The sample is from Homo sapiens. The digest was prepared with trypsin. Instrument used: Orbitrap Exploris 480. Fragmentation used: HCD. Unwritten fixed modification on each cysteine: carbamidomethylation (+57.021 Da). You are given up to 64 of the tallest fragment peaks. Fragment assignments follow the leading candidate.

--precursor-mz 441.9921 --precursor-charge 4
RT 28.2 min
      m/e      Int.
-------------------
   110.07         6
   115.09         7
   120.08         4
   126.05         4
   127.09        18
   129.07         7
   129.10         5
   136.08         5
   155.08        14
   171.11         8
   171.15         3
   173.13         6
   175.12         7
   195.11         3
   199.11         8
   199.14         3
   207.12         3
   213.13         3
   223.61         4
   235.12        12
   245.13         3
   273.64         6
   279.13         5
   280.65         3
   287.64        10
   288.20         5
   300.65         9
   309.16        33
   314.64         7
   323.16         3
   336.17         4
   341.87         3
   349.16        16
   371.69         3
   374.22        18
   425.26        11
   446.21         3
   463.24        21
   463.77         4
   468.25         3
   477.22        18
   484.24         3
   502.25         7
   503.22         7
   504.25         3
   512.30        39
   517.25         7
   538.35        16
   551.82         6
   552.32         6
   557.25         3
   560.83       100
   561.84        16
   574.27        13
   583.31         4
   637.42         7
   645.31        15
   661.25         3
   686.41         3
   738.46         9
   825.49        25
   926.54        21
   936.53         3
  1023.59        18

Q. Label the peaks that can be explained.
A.
- y1 +R, 175.12
- y2 +I, 288.20
- y3 +H, 425.26
- y3^2, 213.13
- y4 +I, 538.35
- y5 +V, 637.42
- y6 +T, 738.46
- y7 +S, 825.49
- y8 +T, 926.54
- y8^2, 463.77
- y9 +P, 1023.59
- y9^2, 512.30
- y9^3, 341.87
- y10^2 +P, 560.83
- y10^3, 374.22
- b2 +GA, 129.07
- b5 +PHN, 477.22
- b6 +P, 574.27
- b6^2, 287.64
- b7 +A, 645.31
- b7^2, 323.16
- b8^2 +P, 371.69
- y10-H2O^2, 551.82
- y10-NH3^2, 552.32
- b6-NH3, 557.25
- b6-NH3^2, 279.13
- b7-NH3^2, 314.64
- internal PT-CO, 171.11
- internal PP, 195.11
- internal PT, 199.11
- internal PH-CO, 207.12
- internal PH, 235.12
- internal PHN, 349.16
- internal PHNP, 446.21
- internal PPTST, 484.24
- internal PHNPA, 517.25
- internal PPTSTV, 583.31
- immonium H, 110.07

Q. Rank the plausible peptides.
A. GAPHNPAPPTSTVIHIR (prob. 99%)

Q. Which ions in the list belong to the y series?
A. y1, y2, y3, y4, y5, y6, y7, y8, y9 and y10.

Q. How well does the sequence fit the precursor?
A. Since the calculated m/z is 441.9931, the error works out to -2.2 ppm.

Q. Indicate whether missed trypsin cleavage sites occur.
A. Missed cleavages: none.